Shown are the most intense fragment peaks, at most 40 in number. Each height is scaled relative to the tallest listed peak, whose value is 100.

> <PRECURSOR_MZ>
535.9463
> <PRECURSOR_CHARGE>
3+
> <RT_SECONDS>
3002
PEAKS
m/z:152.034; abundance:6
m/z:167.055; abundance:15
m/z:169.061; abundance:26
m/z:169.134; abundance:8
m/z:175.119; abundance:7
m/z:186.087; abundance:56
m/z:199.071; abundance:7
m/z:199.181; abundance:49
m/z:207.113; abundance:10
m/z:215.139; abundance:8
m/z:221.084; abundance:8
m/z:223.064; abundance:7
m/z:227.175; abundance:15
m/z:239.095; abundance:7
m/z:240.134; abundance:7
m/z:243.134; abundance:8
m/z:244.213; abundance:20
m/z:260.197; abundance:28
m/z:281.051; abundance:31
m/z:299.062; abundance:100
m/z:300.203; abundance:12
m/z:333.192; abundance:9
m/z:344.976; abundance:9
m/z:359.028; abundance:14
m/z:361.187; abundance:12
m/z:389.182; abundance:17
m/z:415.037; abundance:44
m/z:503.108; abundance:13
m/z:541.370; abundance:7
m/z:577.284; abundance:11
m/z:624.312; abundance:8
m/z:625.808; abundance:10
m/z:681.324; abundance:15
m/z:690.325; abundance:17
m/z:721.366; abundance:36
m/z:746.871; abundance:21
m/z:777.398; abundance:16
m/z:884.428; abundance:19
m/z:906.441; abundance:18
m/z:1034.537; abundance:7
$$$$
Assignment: ILESEKESLSDDLK
Confidence in the match: secure
Molecular formula: C68H116N16O28
Precursor error: +1.6 ppm
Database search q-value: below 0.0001
Protein match: Uncharacterized protein (EHI_025310, C4M318)
Residues: 248-261
Species: Entamoeba histolytica
Annotation: 199.18: a2, 227.18: b2, 260.20: y2, 577.28: y5, 625.81: y11 2+, 681.32: y12-H2O 2+, 690.33: y12 2+, 746.87: y13 2+, 777.40: y7, 906.44: y8, 1034.54: y9

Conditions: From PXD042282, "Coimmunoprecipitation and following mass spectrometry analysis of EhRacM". Organism: Entamoeba histolytica HM-1:IMSS. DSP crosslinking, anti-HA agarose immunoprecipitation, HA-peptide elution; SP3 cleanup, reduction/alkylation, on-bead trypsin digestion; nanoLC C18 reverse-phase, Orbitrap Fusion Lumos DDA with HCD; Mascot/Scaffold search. Sample details: strain: HM-1:IMSS; material: trophozoites; genotype: HA-EhRacM overexpression; treatment: DSP crosslinking; medium: BIS medium; extract: anti-HA co-immunoprecipitation eluate. Proteins were digested with trypsin. These spectra were measured on Orbitrap Fusion Lumos.